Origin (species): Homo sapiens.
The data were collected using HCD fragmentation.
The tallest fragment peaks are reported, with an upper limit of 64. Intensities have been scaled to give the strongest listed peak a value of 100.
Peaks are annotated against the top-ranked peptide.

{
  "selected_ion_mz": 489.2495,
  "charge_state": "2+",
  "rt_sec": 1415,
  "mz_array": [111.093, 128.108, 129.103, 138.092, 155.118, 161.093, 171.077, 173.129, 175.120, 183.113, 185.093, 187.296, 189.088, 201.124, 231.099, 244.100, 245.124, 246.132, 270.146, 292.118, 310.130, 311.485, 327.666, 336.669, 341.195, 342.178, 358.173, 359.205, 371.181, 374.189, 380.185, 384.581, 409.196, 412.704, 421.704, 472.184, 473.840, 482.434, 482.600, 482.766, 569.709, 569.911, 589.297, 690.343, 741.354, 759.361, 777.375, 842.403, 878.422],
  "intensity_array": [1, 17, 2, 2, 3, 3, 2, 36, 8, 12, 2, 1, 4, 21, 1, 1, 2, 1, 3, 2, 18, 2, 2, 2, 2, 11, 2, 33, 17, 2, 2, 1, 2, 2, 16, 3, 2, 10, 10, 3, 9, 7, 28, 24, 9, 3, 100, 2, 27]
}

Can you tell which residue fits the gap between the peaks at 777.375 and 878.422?
The gap amounts to 101.047; the matching residue is threonine (T) at residue mass 101.048.

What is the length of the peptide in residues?
It has 9 residues.

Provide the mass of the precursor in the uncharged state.
Computed: 976.484 Da. Method: (m/z − 1.00728) × 2.

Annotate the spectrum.
y(1) (175.120) | y(3) (359.205) | y(5) (589.297) | y(6) (690.343) | y(7) (777.375) | y(8) (878.422) | b(2) (201.124) | y(2)-NH3 (245.124) | y(3)-H2O (341.195) | y(3)-NH3 (342.178) | y(6)-H2O²⁺ (336.669) | y(7)-H2O (759.361) | y(7)-H2O²⁺ (380.185) | b(2)-H2O (183.113) | b(3)-H2O (270.146) | a(2) (173.129) | int. TS-CO (161.093) | int. TS-H2O (171.077) | int. PS (185.093) | int. TS (189.088) | int. TE (231.099)

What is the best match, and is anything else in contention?
VTSTTEPSR
Conf.: 99%

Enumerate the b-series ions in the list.
b2.